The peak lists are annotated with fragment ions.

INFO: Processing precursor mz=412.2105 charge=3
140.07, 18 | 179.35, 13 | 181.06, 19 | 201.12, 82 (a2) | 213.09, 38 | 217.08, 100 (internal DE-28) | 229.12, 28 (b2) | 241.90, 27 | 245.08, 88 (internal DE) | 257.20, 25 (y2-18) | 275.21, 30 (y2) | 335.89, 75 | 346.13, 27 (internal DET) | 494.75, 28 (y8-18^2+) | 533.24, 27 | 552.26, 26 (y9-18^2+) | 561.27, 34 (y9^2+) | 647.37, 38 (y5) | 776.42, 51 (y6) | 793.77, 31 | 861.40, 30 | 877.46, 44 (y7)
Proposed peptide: LDETEDEKKK
ID confidence: secure
Lower-ranked matches: none found
Mods: none | Formula: C51H87N13O22 | Monoisotopic mass: 1233.6089 Da | Precursor error: +0.7 ppm | Intensity explained: 68% | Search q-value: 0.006

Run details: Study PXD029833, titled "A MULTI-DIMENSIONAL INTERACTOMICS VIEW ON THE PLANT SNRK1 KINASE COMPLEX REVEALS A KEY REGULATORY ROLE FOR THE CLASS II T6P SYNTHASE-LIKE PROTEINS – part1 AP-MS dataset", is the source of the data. Sample from Arabidopsis thaliana. For digestion, trypsin was used.